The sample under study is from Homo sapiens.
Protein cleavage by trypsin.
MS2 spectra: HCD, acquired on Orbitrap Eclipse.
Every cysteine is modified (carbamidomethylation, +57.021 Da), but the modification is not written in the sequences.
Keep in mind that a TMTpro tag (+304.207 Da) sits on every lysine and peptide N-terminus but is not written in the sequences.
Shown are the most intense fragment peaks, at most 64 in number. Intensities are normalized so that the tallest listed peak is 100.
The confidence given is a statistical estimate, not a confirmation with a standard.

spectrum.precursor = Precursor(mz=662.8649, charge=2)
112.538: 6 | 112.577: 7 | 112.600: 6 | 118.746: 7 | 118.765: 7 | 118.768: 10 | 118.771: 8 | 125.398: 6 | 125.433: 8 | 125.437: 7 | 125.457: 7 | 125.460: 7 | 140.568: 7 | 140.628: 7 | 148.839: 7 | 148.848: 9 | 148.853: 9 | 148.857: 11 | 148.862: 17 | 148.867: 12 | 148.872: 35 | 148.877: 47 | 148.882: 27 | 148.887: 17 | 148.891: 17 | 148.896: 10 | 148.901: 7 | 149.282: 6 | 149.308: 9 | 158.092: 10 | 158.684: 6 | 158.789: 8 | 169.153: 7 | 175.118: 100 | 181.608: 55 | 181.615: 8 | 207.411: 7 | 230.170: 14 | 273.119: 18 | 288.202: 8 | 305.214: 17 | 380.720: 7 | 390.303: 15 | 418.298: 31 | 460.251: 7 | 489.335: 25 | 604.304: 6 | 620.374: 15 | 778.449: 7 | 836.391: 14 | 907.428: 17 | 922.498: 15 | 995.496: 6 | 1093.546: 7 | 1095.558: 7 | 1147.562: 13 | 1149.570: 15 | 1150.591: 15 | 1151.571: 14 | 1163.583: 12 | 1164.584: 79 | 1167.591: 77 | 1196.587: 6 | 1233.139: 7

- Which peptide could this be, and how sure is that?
  - LAMTGSGIDR (confidence 99%)

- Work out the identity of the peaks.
    158.092 y1-NH3+
  175.118 y1+
  273.119 y2-NH3+
  305.214 whole tag
  390.303 a1+
  418.298 b1+
  460.251 y4+
  489.335 b2+
  604.304 y6+
  620.374 b3+
  778.449 b5+
  836.391 y8+
  907.428 y9+
  922.498 b7+